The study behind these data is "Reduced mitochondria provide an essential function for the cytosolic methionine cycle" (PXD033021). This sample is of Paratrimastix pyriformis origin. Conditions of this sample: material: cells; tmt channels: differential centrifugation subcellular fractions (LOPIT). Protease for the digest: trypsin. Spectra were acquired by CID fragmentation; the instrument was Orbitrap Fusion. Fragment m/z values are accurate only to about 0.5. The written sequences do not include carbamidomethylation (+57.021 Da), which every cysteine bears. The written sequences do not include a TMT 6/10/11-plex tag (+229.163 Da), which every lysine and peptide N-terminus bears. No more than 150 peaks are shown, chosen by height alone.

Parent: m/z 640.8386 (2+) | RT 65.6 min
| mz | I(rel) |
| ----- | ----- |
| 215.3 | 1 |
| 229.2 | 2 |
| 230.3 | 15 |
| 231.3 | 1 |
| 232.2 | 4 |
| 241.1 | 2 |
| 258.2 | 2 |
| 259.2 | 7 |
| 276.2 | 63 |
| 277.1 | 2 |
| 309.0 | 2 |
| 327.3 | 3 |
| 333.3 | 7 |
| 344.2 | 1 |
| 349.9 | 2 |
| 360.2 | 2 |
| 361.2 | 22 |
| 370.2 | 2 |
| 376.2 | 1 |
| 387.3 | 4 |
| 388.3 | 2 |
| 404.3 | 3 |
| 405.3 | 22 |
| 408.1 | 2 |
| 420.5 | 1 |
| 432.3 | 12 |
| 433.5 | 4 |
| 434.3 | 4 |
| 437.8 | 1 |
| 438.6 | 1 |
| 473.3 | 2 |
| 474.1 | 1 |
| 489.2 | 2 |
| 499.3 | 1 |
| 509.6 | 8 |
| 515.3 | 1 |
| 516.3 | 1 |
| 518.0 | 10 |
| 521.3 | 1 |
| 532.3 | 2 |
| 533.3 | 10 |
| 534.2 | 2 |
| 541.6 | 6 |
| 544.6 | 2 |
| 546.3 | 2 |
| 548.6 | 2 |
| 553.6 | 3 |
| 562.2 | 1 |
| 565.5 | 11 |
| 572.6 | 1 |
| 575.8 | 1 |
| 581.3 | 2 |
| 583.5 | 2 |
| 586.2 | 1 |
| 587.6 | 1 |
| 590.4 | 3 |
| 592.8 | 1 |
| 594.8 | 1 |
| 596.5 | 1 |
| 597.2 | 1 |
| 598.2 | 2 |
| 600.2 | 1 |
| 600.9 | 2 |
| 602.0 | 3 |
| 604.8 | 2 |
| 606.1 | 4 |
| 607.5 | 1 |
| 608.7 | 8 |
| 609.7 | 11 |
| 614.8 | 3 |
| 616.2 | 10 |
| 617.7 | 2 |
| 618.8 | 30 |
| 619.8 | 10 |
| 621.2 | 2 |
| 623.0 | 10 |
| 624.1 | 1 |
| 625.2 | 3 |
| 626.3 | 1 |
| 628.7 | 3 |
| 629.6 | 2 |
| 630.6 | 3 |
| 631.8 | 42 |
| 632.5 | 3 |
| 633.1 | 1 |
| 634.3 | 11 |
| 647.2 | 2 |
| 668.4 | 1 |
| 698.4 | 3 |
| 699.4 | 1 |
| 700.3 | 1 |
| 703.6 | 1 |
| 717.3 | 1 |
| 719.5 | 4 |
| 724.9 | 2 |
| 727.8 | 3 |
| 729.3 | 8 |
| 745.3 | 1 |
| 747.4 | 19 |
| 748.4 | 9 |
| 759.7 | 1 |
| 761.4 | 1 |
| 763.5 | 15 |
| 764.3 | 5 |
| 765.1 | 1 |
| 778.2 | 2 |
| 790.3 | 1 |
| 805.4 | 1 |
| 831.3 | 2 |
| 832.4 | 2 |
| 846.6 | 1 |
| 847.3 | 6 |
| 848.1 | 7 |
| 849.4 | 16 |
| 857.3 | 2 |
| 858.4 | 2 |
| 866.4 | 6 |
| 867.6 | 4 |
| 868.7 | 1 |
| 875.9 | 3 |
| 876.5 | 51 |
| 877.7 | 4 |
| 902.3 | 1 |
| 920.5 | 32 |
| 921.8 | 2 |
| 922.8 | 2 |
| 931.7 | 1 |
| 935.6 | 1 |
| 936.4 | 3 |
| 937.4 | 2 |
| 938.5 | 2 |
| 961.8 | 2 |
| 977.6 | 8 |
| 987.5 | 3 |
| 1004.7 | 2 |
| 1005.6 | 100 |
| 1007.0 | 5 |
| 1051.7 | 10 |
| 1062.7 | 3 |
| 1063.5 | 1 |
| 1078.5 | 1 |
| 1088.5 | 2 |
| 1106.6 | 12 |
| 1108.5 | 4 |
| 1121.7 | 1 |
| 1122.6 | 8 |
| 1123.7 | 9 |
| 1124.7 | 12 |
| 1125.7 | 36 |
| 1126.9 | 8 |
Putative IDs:
1. MATTLEETR [confident]
Monoisotopic mass: 1279.6645 Da
Backbone bonds with an ion: 8 of 8
Protein's organism: Paratrimastix pyriformis
Residues whose order the peaks leave open: none
Assignments:
y2-H2O: 258.2
y2: 276.2
b1: 361.2
y3-H2O: 387.3
a2: 404.3
y3: 405.3
b2: 432.3
b3: 533.3
b4-H2O: 616.2
parent-H2O^2: 631.8
b4: 634.3
a5: 719.5
b5: 747.4
y6: 748.4
y7: 849.4
b6-H2O: 858.4
b6: 876.5
b6 M+1: 877.7
y8: 920.5
b7-H2O: 987.5
b7: 1005.6
b8: 1106.6